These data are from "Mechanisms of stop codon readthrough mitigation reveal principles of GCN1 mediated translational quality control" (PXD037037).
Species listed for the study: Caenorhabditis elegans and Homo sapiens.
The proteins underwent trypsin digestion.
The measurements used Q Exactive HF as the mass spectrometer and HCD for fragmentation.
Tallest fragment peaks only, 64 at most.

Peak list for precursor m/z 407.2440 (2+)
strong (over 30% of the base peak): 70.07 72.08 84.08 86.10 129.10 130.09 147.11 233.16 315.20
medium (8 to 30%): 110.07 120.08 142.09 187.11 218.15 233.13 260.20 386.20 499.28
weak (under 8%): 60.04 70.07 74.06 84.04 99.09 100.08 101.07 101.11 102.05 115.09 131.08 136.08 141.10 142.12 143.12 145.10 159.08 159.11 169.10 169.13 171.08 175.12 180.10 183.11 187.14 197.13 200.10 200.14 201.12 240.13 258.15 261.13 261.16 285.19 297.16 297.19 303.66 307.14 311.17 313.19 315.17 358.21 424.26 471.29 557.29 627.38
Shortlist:
1. K[Carboxymethyl]GAAIPAK [75%]
2. none of these [25%]
Observed mass: 812.473 Da
Peak annotations:
147.11	y1
218.15	y2
315.20	y3
627.38	y7
315.17	b3
386.20	b4
499.28	b5
129.10	y1-H2O
130.09	y1-NH3
200.14	y2-H2O
201.12	y2-NH3
297.19	y3-H2O
297.16	b3-H2O
159.11	a1
358.21	a4
471.29	a5
141.10	int(PA-CO)
169.10	int(PA)
200.10	int(GAA)
313.19	int(GAAI)
70.07	imm(P)
84.08	imm(K-NH3)
86.10	imm(L/I)
101.11	imm(K)